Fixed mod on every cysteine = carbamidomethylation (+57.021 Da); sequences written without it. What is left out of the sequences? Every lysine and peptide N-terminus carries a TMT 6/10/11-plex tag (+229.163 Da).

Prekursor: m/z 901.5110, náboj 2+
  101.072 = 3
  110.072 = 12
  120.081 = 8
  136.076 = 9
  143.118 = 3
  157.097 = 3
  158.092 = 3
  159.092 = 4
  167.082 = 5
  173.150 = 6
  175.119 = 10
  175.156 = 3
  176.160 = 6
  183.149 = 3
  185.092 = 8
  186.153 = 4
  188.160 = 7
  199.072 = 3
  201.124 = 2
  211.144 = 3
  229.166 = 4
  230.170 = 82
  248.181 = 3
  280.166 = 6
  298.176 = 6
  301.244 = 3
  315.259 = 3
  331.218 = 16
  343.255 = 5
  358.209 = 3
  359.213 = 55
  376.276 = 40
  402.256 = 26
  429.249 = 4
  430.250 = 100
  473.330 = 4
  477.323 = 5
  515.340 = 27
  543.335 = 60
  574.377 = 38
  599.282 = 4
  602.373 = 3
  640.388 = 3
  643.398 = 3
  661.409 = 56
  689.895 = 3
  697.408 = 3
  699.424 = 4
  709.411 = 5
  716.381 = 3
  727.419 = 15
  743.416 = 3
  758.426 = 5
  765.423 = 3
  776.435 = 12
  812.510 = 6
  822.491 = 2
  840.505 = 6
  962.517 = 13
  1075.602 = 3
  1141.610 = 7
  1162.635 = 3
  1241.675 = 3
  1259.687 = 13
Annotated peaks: [(376.276, "y1 +K"), (477.323, "y2 +T"), (574.377, "y3 +P"), (661.409, "y4 +S"), (776.435, "y5 +D"), (962.517, "y6 +W"), (1075.602, "y7 +I"), (1162.635, "y8 +S"), (1259.687, "y9 +P"), (359.213, "b1 +E"), (430.250, "b2 +A"), (543.335, "b3 +L"), (640.388, "b4 +P"), (727.419, "b5 +S"), (840.505, "b6 +I"), (1141.610, "b8 +WD"), (643.398, "y4-H2O"), (758.426, "y5-H2O"), (1241.675, "y9-H2O"), (709.411, "b5-H2O"), (822.491, "b6-H2O"), (331.218, "a1"), (402.256, "a2"), (515.340, "a3"), (699.424, "a5"), (812.510, "a6"), (157.097, "internal-PS-CO"), (167.082, "internal-PS-H2O"), (183.149, "internal-LP-CO"), (185.092, "internal-PS"), (201.124, "internal-SI"), (211.144, "internal-LP"), (280.166, "internal-LPS-H2O"), (298.176, "internal-LPS"), (599.282, "internal-PSIWD"), (159.092, "Imm-W"), (230.170, "cleaved tag")]
What it could be:
1) EALPSIWDSPTK (99%)
Monoisotopic mass: 1801.0027 Da
Error: +2.6 ppm
Matched intensity: 84%
Bond coverage: 11 of 11
Protein match: Dolichyl-phosphate beta-glucosyltransferase (Alg5, Q9DB25)
Protein positions: 54-65
Taxon: Mus musculus
Neutral mass: 1801.007 Da
Residues whose order the peaks leave open: none

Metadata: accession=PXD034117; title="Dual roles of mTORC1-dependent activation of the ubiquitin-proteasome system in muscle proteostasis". Taxonomy: Mus musculus. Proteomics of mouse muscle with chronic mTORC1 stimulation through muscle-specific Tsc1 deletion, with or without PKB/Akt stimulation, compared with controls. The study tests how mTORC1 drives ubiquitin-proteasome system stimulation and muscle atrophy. Sample conditions: material: skeletal muscle. Digestion of the proteins employed trypsin. Acquisition instrument: Q Exactive HF.